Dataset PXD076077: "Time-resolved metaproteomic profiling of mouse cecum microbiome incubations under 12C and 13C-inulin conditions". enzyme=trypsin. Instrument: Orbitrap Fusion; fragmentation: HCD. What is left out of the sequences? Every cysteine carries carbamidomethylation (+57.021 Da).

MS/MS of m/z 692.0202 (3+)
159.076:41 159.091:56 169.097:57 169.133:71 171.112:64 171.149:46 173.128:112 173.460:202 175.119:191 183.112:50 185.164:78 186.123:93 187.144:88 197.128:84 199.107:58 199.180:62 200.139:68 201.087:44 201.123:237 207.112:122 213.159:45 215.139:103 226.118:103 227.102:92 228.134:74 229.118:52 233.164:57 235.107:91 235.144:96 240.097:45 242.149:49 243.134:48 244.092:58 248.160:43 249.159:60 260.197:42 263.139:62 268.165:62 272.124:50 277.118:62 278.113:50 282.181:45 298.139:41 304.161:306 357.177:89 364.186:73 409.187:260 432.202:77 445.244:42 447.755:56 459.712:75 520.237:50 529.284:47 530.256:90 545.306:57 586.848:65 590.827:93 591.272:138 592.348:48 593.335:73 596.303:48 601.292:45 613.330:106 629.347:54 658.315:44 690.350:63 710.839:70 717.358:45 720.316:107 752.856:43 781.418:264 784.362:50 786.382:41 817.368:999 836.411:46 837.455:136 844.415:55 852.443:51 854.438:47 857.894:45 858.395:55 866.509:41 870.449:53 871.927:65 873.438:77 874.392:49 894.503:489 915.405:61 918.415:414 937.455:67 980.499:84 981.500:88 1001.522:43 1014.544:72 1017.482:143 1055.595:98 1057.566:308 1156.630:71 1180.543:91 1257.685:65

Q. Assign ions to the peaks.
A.
175.12,y1 +R
304.16,y2 +E
520.24,y4 +TD
591.27,y5 +A
720.32,y6 +E
817.37,y7 +P
409.19,y7^2
918.42,y8 +T
459.71,y8^2
1017.48,y9 +V
1180.54,y10 +Y
613.33,b5
781.42,b7 +PA
894.50,b8 +I
447.76,b8^2
1057.57,b9 +Y
529.28,b9^2
1156.63,b10 +V
1257.69,b11 +T
629.35,b11^2
596.30,b5-NH3
866.51,a8
169.10,int(PA)
171.11,int(TP-CO)
173.13,int(VT-CO)
183.11,int(VT-H2O)
199.11,int(TP)
201.09,int(EA)
201.12,int(VT)
227.10,int(PE)
235.14,int(YV-CO)
242.15,int(QL)
263.14,int(YV)
282.18,int(LPA)
298.14,int(PEA)
364.19,int(YVT)
445.24,int(PAIY)

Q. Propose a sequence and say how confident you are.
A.
- KENQLPAIYVTPEATDER 99%
Probable co-eluting peptide: GDADFM(ox)DYANIDKAPEER (3+), giving b3 244.09, y4 530.26, y5 601.29, y7 844.42